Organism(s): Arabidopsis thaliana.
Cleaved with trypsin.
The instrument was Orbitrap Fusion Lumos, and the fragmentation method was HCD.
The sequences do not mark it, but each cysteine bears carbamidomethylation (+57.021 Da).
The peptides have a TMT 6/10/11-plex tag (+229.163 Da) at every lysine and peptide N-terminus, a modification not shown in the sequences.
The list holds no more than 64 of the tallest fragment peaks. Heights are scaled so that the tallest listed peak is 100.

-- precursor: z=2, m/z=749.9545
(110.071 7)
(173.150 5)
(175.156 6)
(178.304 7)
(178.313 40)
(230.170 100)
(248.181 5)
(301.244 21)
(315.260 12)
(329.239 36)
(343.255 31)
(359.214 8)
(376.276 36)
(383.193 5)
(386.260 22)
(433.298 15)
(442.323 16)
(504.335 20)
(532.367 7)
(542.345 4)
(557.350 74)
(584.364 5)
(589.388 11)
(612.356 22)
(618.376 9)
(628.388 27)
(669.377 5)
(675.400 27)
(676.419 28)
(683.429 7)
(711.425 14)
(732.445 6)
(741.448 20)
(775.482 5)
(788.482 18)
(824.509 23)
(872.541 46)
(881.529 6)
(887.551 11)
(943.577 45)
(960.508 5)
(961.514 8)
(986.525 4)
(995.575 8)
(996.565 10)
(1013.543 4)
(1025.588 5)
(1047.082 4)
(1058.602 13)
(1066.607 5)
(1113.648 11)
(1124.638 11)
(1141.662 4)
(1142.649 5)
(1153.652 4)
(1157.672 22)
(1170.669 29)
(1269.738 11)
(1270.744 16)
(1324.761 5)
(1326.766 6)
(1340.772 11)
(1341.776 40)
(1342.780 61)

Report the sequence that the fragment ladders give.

The 2+ precursor ion, m/z 749.9545, has neutral mass 1497.894 Da.

Start at 19.018 (water plus a proton) and follow the y series from the C-terminus:
y1 376.276: +357.258 = K(+229.16)
y2 433.298: +57.022 = G
y3 504.335: +71.037 = A
y4 618.376: +114.041 = N
y5 675.400: +57.024 = G
y6 788.482: +113.082 = L/I
y7 887.551: +99.069 = V
y9 1113.648: +226.097 = a gap that fits E + P (order open)
y10 1170.669: +57.021 = G
Final y -> MH+: 328.23 = V with the terminal +229.16

b ladder, read from the N-terminal end, beginning with a proton (1.007):
b1 329.239: +328.232 = V with the terminal +229.16
b2 386.260: +57.021 = G
b4 612.356: +226.096 = a gap that fits E + P (order open)
b5 711.425: +99.069 = V
b6 824.509: +113.084 = L/I
b7 881.529: +57.020 = G
b8 995.575: +114.046 = N
b9 1066.607: +71.032 = A
From the last b ion up to MH+ less water: 414.28 = a gap that fits G + K(+229.16) (order open)

Sequence with mass gaps: VG<gap 226.096>VLGNAGK. Any L could be I.

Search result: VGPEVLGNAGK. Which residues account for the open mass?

The gap of 226.096 is PE, calculated 226.095.
Peptide mass: 1497.892 Da (calculated).

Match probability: 99%
Fragment assignments: 230.17 [tag ion], 301.24 [a1], 329.24 [b1], 376.28 [y1], 383.19 [int(GPEV)], 386.26 [b2], 433.30 [y2], 504.34 [y3], 584.36 [a4], 612.36 [b4], 618.38 [y4], 675.40 [y5], 683.43 [a5], 711.43 [b5], 788.48 [y6], 824.51 [b6], 881.53 [b7], 887.55 [y7], 995.58 [b8], 1066.61 [b9], 1113.65 [y9], 1153.65 [y10-NH3], 1170.67 [y10]